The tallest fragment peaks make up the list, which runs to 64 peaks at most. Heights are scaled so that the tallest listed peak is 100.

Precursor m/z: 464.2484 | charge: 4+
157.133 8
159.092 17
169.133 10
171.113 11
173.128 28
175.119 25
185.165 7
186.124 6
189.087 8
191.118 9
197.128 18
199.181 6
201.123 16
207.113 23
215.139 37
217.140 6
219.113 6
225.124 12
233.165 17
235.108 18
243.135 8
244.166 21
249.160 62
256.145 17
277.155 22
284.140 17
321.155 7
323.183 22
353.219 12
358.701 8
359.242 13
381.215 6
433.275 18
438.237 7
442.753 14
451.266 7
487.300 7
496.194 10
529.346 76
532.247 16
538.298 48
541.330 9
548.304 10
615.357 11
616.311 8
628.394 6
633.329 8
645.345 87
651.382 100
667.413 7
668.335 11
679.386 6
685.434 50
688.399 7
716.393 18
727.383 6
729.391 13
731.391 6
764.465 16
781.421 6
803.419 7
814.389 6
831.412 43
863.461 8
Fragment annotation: b2 171.113; y4 2+ 217.140; y6 2+ 323.183; y7 2+ 358.701; y4 433.275; b5 541.330; y5 548.304; y6 645.345; b6 688.399; y7 716.393; b7 803.419; y8 863.461
Rank 1: GLKLEFDTSFAPN[Deamidated]TGKK (almost certain)
Modifications: deamidation on N13 | Molecular formula: C84H132N20O27 | Precursor error: +4.0 ppm | Explained intensity: 18% | Bond coverage: 9 of 16 | Neutral mass: 1852.964 Da | Stretches of unproven order: G1-L2, K3-E5, T8-S9, T14-K17

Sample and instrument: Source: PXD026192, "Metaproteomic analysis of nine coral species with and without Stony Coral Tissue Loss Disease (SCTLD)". Sample conditions: organism: Meandrina meandrites; material: coral nubbin (tissue with skeleton). The digesting enzyme was trypsin. Recorded on Orbitrap Fusion Lumos.